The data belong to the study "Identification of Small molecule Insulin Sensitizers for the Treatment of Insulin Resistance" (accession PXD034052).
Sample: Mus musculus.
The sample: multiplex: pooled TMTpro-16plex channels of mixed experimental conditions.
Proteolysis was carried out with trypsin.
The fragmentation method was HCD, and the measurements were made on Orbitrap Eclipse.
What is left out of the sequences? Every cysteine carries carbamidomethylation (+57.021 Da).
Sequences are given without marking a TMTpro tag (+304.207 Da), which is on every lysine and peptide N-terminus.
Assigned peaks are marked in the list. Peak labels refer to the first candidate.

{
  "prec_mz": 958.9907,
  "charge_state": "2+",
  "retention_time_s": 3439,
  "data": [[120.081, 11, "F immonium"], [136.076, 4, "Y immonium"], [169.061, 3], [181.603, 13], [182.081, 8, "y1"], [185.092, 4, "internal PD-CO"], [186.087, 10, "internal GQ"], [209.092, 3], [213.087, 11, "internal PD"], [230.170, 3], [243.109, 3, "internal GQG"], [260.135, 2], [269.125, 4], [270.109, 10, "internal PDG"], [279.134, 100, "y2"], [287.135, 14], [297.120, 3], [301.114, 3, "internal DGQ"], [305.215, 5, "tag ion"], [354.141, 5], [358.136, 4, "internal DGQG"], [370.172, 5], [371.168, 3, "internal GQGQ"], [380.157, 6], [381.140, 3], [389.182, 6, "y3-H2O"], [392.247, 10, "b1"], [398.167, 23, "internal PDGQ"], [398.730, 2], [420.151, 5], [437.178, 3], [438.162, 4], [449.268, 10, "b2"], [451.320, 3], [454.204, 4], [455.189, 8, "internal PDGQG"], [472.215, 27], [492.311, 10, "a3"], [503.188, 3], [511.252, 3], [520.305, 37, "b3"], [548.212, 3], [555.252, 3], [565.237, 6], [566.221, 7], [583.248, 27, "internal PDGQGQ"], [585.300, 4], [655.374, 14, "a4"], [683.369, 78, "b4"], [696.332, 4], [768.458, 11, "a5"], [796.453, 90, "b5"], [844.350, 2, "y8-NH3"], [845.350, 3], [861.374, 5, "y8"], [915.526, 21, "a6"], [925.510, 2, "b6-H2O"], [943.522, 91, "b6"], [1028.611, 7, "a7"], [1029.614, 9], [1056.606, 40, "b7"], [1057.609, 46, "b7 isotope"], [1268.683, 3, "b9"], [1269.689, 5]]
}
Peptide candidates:
* SGAYLFLPDGQGQPY (0.99)
Elemental formula: C83[13C]7H130N18[15N]2O26
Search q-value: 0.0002
Source protein: Alpha-mannosidase 2 (Man2a1, P27046)
Residues: 806-820
Organism: Mus musculus
Specificity: one end was not made by the enzyme